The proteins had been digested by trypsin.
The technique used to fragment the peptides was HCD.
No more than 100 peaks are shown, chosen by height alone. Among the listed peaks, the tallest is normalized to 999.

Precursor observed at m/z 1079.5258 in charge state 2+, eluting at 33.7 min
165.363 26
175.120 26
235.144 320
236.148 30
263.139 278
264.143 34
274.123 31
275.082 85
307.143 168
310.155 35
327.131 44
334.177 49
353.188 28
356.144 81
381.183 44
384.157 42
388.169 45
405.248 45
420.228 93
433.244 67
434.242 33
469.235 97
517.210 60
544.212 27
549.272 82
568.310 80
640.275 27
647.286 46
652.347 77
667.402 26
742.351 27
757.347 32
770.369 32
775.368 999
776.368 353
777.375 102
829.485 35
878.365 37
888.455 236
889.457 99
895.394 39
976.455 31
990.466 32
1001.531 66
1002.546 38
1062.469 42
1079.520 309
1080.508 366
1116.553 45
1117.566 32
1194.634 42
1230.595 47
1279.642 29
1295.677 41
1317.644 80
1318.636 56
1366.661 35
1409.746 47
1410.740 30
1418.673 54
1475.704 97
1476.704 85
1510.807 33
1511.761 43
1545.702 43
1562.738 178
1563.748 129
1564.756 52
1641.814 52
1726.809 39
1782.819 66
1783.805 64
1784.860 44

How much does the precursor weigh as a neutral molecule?
Neutral mass = 2 × (m/z − 1.00728) = 2157.037 Da.

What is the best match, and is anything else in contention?
YVLGYSGTSNDILPEEIC(+57.02)K [0.99]

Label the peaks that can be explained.
235.144 -> a2, 236.148 -> a2+i, 263.139 -> b2, 264.143 -> b2+i, 274.123 -> internal IC(+57.02), 307.143 -> y2, 334.177 -> internal LGY, 356.144 -> internal PEE, 405.248 -> a4, 420.228 -> y3, 433.244 -> b4, 549.272 -> y4, 757.347 -> y6-H2O, 775.368 -> y6, 776.368 -> y6+i, 777.375 -> y6+2i, 888.455 -> y7, 889.457 -> y7+i, 1001.531 -> y8, 1079.520 -> precursor^2, 1116.553 -> y9, 1117.566 -> y9+i, 1230.595 -> y10, 1317.644 -> y11, 1366.661 -> b13-NH3, 1418.673 -> y12, 1475.704 -> y13, 1476.704 -> y13+i, 1545.702 -> y14-NH3, 1562.738 -> y14, 1563.748 -> y14+i, 1564.756 -> y14+2i, 1782.819 -> y16